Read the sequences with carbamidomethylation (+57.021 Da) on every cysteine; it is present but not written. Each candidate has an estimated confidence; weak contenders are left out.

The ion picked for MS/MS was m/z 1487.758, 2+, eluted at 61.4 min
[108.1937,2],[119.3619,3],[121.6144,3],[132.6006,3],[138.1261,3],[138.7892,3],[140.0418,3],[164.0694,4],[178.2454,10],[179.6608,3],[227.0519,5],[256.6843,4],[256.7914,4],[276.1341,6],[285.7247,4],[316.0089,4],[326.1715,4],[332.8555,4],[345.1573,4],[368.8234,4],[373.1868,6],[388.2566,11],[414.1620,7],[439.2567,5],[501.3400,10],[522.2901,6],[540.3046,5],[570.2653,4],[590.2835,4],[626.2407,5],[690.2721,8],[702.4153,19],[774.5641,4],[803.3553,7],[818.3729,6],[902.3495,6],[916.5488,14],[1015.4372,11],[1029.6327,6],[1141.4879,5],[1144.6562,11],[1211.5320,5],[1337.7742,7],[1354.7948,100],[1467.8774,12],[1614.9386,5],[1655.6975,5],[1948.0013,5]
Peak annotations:
- 388.2566: y4
- 501.3400: y5 +L
- 702.4153: y7 +SN
- 916.5488: y9 +TI
- 1029.6327: y10 +I
- 1144.6562: y11 +D
- 1354.7948: y13 +PI
- 1467.8774: y14 +I
- 1614.9386: y15 +F
- 276.1341: b3 +FGA
- 818.3729: b9
- 1337.7742: y13-NH3
- 345.1573: b4-H2O
- 326.1715: int(PID)
- 414.1620: int(DPNS)
- 439.2567: int(IPID)
- 540.3046: int(PIDIT)
- 626.2407: int(PDPNSD)
- 690.2721: int(PNSDEF)
Proposed peptides: {"FGASVGSPDPNSDEFIPIDITISNLGALK": "probable"}
Modified residues: none
Monoisotopic mass: 2973.4971 Da
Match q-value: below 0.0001
Stretches of unproven order: F1-A3, S4-D9, P10-E14, P17-I18, T21-I22, S23-N24, G26-K29

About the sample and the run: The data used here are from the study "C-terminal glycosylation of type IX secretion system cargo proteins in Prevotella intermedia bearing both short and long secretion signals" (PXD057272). The biological material was derived from Prevotella intermedia ATCC 25611 = DSM 20706. Recorded for this sample: strain: ATCC 25611; medium: brain-heart infusion and tryptic soy broth with hemin, vitamin K and cysteine; time: 24 h growth. For digestion, trypsin was used. Spectrometer: Orbitrap Fusion Lumos.